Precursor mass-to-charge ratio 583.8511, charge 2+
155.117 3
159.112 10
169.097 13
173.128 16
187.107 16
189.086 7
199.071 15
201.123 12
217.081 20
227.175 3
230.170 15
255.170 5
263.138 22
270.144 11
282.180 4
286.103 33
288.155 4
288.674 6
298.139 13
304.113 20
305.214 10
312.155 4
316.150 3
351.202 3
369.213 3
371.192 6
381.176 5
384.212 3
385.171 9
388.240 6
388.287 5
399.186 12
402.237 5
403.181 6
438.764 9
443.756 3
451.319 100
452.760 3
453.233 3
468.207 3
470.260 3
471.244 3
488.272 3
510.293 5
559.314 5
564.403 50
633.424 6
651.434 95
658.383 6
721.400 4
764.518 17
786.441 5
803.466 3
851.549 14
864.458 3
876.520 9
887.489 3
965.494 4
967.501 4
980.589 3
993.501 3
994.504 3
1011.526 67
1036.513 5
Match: VSESLSLK[TMTpro] (confidence 0.99)
Mods: a TMTpro tag on K8; From protein: Alpha-2-macroglobulin (A2M, Q7SIH1); Residues: 964-971; Taxon: Bos taurus; Neutral mass: 1165.688 Da
What each peak is: 159.11 is a2+, 169.10 is b2-H2O+, 173.13 is int(SL-CO), 187.11 is b2+, 189.09 is int(SE-CO), 199.07 is int(SE-H2O), 201.12 is int(SL), 217.08 is int(SE), 286.10 is int(SES-H2O), 288.16 is a3+, 298.14 is b3-H2O+, 304.11 is int(SES), 305.21 is whole tag, 316.15 is b3+, 385.17 is b4-H2O+, 403.18 is b4+, 451.32 is y1+, 564.40 is y2+, 633.42 is y3-H2O+, 651.43 is y3+, 764.52 is y4+, 851.55 is y5+, 980.59 is y6+

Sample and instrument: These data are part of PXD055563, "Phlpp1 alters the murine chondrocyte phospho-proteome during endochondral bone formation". The sample was prepared from Mus musculus. Sample details: material: chondrocytes; extract: total protein (unenriched); fraction: 11. Proteolysis was carried out with trypsin. Acquisition instrument: Orbitrap Fusion Lumos.